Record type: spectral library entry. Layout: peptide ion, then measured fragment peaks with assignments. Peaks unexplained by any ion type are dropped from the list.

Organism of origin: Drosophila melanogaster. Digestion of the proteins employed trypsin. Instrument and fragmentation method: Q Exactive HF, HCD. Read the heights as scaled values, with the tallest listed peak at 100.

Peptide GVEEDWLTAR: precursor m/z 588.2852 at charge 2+
84.045  15 = immonium E-H2O
86.097  72 = immonium L/I
88.040  4 = immonium D
102.056  16 = immonium E
129.103  100 = a2
157.098  26 = b2
159.092  11 = immonium W
175.119  26 = y1
197.129  6 = internal LT-H2O
201.123  9 = internal VE-CO
215.139  9 = internal LT
229.119  4 = internal VE
241.082  9 = internal EE-H2O
246.157  8 = y2
259.093  7 = internal EE
286.141  5 = b3
302.116  2 = internal DW
329.193  9 = y3-H2O
347.205  24 = y3
442.276  7 = y4-H2O
460.291  24 = y4
646.371  32 = y5
761.397  23 = y6
890.437  23 = y7
1001.468  6 = b9
1019.484  25 = y8
Probability: 90%

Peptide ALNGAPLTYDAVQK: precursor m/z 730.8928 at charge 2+
101.071  6 = immonium Q
129.102  14 = y1-H2O
130.086  5 = y1-NH3
136.075  30 = immonium Y
147.112  14 = y1
157.134  24 = a2
185.128  7 = b2
243.109  33 = internal NGA
258.143  6 = y2-NH3
339.164  5 = b4-NH3
356.191  13 = b4
445.276  14 = y4
517.780  5 = y9++
590.285  6 = internal PLTYD
630.320  16 = y12-NH3++
661.318  11 = internal PLTYDA
723.361  7 = y6
824.408  18 = y7
1034.554  100 = y9
Probability: 99%

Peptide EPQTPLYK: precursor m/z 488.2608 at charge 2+
70.066  71 = immonium P
74.061  7 = immonium T
84.045  26 = immonium E-H2O
84.082  24 = immonium K-NH3
86.097  60 = immonium L/I
101.072  35 = immonium Q
129.103  35 = y1-H2O
130.086  29 = y1-NH3
136.076  14 = immonium Y
147.113  55 = y1
183.149  14 = internal PL-CO
202.119  13 = internal QT-CO
209.092  73 = b2-H2O
211.144  26 = internal PL
212.103  11 = internal QT-H2O
226.119  9 = internal PQ
230.114  9 = internal QT
260.661  8 = y4++
292.167  13 = y2-H2O
310.176  73 = y2
337.150  66 = b3-H2O
374.207  13 = internal PLY
423.741  8 = y7++
438.198  14 = b4-H2O
520.314  100 = y4
621.362  34 = y5
732.394  26 = y6-NH3
749.415  11 = y6
Probability: 99%